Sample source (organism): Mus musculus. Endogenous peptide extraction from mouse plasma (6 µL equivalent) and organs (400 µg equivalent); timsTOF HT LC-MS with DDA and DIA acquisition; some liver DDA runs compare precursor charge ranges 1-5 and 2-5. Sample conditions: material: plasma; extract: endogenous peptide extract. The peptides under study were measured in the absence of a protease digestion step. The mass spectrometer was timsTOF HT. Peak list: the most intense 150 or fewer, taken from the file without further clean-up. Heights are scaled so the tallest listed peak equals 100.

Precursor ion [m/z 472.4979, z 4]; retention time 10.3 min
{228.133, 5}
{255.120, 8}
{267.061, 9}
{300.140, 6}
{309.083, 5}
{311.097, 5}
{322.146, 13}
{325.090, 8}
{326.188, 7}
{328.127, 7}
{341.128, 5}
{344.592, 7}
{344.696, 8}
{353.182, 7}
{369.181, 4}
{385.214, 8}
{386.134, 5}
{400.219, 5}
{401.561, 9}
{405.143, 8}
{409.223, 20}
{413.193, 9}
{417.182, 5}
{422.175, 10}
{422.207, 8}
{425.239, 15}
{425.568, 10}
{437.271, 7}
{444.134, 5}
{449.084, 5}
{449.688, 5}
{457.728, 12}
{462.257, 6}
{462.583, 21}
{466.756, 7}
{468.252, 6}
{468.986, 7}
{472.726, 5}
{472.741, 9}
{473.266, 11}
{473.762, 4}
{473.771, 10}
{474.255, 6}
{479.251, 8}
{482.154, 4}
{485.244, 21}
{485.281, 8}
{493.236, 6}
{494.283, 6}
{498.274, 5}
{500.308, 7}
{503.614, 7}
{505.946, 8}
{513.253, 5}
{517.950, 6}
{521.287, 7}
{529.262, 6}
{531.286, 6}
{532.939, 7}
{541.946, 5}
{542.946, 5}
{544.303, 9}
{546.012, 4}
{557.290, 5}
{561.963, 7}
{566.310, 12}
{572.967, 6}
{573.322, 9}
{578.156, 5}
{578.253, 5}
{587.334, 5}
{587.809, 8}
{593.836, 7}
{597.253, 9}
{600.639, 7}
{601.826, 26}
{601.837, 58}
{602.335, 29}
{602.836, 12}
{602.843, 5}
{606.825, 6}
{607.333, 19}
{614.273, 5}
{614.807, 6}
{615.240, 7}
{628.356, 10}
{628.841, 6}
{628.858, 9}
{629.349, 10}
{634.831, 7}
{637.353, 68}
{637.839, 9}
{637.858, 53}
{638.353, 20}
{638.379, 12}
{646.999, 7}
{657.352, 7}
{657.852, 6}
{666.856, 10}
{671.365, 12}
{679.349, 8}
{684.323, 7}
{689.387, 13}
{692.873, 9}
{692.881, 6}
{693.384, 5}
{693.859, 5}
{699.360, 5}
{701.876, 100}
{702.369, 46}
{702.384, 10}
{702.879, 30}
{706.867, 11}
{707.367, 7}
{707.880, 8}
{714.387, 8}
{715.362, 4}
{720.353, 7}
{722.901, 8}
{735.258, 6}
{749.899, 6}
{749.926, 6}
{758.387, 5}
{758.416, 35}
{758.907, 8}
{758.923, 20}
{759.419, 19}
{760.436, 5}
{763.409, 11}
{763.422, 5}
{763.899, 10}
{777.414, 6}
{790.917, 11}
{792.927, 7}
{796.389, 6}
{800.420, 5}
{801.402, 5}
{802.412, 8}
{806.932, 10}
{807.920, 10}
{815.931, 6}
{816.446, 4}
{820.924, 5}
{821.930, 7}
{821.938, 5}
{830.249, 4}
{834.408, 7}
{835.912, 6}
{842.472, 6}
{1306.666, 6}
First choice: ADANLEAGSLKETRANRA
Conf.: 90%
Other contenders: none close
Modified residues: none
Formula: C76H131N27O29
Precursor error: +1.0 ppm
Bonds covered: 8 of 17
Taxon: Mus musculus
Residues whose order the peaks leave open: A1-N4, S9-K11, R14-A18
Annotation:
228.133 → internal-NL
344.696 → y6++
400.219 → y7-H2O++
401.561 → y11+++
409.223 → y7++
425.239 → y12+++
468.252 → y13+++
485.244 → b5+
505.946 → y14+++
521.287 → y9-NH3++
573.322 → y10++
587.334 → y5+
597.253 → b6-NH3+
601.837 → y11++
602.335 → y11++ 13C
602.836 → y11++ 13C2
614.273 → b6+
628.356 → y12-H2O++
628.841 → y12-NH3++
628.858 → y12-H2O++ 13C
637.353 → y12++
637.858 → y12++ 13C
638.353 → y12++ 13C2
671.365 → y6-NH3+
692.873 → y13-H2O++
701.876 → y13++
702.384 → y13++ 13C
720.353 → b14-NH3++
749.899 → y14-NH3++
758.416 → y14++
758.923 → y14++ 13C
759.419 → y14++ 13C2
806.932 → y15-NH3++